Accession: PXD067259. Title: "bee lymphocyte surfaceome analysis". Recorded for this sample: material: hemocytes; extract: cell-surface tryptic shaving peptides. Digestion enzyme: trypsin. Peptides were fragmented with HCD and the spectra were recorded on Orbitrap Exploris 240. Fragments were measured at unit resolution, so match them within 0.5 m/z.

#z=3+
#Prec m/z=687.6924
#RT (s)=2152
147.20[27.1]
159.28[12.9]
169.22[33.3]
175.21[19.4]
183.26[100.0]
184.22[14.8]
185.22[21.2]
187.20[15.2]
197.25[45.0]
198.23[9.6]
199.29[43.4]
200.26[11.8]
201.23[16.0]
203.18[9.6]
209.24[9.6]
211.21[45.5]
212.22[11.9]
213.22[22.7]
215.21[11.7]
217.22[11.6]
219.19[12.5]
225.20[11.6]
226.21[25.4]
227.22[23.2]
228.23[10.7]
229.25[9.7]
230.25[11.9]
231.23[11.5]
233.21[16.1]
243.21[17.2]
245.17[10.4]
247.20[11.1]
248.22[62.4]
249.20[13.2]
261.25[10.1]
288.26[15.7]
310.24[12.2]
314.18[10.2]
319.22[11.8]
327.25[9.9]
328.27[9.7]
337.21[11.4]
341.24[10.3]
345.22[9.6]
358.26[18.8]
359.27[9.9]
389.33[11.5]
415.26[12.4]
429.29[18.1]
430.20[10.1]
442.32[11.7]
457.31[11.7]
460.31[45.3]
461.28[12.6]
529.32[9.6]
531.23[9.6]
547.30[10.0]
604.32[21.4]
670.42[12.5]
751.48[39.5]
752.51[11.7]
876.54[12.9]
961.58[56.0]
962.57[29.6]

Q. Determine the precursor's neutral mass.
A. 2060.055 Da, calculated as (m/z − 1.00728) × 3.

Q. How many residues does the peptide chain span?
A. 19 residues long.

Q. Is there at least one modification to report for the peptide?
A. No modifications to list.

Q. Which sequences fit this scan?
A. VPIFGNTENKPIFGSPDTK
Probability correct: 99%

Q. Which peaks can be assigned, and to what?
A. y1 147.20, a2 169.22, b2 197.25, y2-H2O 230.25, y2 248.22, b3 310.24, y3-H2O 345.22, y4-H2O 442.32, b4 457.31, y4 460.31, y4 isotope 461.28, y5-H2O 529.32, y5 547.30, y6 604.32, y7 751.48, y7 isotope 752.51, y16++ 876.54, y9 961.58, y9 isotope 962.57

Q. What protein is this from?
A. Nuclear pore complex protein Nup153 (727447, A0A7M7LIJ4), residues 1243 to 1261.

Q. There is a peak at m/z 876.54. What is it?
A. The ion y16++ accounts for m/z 876.54: the last 16 residues (FGNTENKPIFGSPDTK), charge 2+.

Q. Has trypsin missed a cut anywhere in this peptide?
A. None were missed.